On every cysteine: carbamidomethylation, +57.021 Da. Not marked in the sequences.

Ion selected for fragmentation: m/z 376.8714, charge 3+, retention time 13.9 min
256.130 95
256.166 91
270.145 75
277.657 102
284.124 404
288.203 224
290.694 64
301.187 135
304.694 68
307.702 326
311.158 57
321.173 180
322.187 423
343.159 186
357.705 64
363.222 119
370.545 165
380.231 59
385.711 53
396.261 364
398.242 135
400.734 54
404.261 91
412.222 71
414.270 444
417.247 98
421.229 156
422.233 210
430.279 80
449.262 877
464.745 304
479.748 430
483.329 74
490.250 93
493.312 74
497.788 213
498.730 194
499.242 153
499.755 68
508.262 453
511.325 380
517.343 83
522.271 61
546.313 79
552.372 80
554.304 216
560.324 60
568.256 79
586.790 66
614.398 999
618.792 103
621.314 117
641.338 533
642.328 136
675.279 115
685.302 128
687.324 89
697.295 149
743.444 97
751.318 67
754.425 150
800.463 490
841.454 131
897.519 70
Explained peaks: y2 +IR (288.203) | y3 +E (417.247) | y4 +H (554.304) | y4++ (277.657) | y5 +S (641.338) | y5++ (321.173) | y6 +L (754.425) | y7 +S (841.454) | y7++ (421.229) | y8++ +S (464.745) | y9++ +S (508.262) | y7-H2O++ (412.222) | y9-NH3++ (499.755) | b3-H2O (270.145)
Peptide call: LSSSLSHEIR (almost certain, 99%)
Monoisotopic mass: 1127.5935 Da
Error: -1.0 ppm
Share of listed intensity explained: 23%
Cleavages seen: 8 of 9
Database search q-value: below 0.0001
Protein's organism: Myxococcus xanthus
Probable second peptide in the scan: ATKLPPPGEPLTKR (4+, m/z 376.98): b3 (301.187) | y3 (404.261) | b4 (414.270) | b5 (511.325) | y4 (517.343) | y5 (614.398) | y6 (743.444) | y7 (800.463) | y8 (897.519)

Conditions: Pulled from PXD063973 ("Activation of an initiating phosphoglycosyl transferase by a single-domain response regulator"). Sample species: Myxococcus xanthus DK 1622. Conditions of this sample: strain: DK1622 background; material: cells. The protease here was trypsin. Acquisition details: instrument Orbitrap Exploris 480, fragmentation HCD.